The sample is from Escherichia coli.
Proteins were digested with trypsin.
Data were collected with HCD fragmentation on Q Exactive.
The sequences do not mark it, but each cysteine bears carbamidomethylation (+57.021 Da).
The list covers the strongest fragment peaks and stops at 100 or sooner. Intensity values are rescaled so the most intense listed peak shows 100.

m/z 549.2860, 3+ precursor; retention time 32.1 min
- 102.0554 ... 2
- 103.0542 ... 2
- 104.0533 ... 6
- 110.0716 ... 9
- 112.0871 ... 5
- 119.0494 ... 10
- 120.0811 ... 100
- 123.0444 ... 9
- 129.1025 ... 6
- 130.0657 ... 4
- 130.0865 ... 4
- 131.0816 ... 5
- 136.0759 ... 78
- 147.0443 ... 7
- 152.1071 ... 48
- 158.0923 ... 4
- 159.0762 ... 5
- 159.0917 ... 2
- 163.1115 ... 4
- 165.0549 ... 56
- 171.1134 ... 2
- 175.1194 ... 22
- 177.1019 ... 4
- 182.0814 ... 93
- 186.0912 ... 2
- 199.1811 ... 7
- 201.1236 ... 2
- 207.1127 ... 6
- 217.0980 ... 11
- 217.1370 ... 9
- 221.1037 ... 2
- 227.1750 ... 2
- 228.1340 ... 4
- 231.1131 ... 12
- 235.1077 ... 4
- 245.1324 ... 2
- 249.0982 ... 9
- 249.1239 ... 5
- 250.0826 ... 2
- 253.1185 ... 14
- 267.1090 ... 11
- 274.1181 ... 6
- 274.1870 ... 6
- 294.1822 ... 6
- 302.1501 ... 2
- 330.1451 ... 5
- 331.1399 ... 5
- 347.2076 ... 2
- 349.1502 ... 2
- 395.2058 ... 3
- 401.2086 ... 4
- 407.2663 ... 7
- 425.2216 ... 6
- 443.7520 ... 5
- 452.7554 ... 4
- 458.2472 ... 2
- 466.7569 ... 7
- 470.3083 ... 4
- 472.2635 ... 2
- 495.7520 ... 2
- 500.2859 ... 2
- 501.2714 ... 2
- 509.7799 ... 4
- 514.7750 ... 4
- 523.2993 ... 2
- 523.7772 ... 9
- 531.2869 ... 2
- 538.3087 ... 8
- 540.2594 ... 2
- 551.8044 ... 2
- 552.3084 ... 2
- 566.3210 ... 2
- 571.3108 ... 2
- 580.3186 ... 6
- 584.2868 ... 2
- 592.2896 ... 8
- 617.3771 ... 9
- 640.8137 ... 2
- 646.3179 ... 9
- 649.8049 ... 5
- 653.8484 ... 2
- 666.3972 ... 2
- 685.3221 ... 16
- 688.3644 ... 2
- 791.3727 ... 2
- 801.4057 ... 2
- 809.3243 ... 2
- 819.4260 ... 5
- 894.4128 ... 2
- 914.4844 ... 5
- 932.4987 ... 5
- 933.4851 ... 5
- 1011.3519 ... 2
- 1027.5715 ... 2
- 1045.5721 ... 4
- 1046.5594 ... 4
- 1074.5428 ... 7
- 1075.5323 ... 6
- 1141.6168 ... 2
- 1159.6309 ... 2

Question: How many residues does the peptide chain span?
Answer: The peptide has 14 residues.

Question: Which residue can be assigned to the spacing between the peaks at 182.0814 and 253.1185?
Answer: Delta = 71.0371; match: alanine (A) (residue mass 71.0371).

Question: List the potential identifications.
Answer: {"EHKPK[Crotonyl]MIIGGFSAY": "85%"}

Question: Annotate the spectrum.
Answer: 102.0554 [a1]; 104.0533 [imm. M]; 110.0716 [imm. H]; 120.0811 [imm. F]; 131.0816 [int SA-CO]; 136.0759 [imm. Y]; 159.0762 [int SA]; 171.1134 [int IG]; 182.0814 [y1]; 199.1811 [int II-CO]; 217.1370 [int MI-CO]; 227.1750 [int II]; 228.1340 [int IGG]; 235.1077 [y2-H2O]; 245.1324 [int MI]; 249.0982 [b2-H2O]; 253.1185 [y2]; 267.1090 [b2]; 294.1822 [int PK[Crotonyl]]; 349.1502 [int GGFS]; 395.2058 [b3]; 401.2086 [b6-H2O++]; 425.2216 [int PK[Crotonyl]M]; 458.2472 [b7-NH3++]; 466.7569 [b7++]; 514.7750 [b8-NH3++]; 523.2993 [b8++]; 538.3087 [int PK[Crotonyl]MI]; 551.8044 [b9++]; 552.3084 [b9++ isotope]; 571.3108 [b10-H2O++]; 580.3186 [b10++]; 653.8484 [b11++]; 688.3644 [b5]; 801.4057 [b6-H2O]; 819.4260 [b6]; 914.4844 [b7-H2O]; 932.4987 [b7]; 1027.5715 [b8-H2O]; 1045.5721 [b8]; 1141.6168 [b10-H2O]; 1159.6309 [b10]

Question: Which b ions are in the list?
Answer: b2, b3, b5, b6, b7, b8, b9, b10 and b11.

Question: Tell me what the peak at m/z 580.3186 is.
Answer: The peak at m/z 580.3186 comes from b10++, that is, the first 10 residues (EHKPKMIIGG), charge 2+.

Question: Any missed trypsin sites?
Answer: Missed sites: 0.